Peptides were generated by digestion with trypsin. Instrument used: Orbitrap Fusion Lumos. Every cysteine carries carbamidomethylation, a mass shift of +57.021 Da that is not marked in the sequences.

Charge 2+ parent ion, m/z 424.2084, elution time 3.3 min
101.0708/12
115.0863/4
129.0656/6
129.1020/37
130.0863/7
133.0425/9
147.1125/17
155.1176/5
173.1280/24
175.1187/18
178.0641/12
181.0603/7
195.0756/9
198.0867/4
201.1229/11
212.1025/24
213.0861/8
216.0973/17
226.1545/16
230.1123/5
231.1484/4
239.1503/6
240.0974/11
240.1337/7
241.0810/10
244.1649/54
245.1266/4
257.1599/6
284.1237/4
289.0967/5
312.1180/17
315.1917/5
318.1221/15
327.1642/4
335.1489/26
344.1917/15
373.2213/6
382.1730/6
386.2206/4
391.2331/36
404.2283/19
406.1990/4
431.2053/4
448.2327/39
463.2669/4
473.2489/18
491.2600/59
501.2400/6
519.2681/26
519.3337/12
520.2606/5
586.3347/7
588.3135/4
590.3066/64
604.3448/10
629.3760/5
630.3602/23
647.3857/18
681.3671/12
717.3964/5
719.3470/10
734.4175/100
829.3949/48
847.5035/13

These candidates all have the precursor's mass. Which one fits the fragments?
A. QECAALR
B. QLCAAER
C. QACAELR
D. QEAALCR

The answer is D, QEAALCR. Count the b and y ions that match: 3 for A, 2 for B, 2 for C and 6 for D.

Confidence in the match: very strong
What each peak is: {"101.0708": "a1", "133.0425": "C(cam) immonium", "175.1187": "y1", "230.1123": "a2", "240.0974": "b2-H2O", "241.0810": "b2-NH3", "312.1180": "b3-NH3", "318.1221": "y2-NH3", "335.1489": "y2", "382.1730": "b4-H2O", "431.2053": "y3-NH3", "448.2327": "y3", "519.2681": "y4", "590.3066": "y5", "719.3470": "y6"}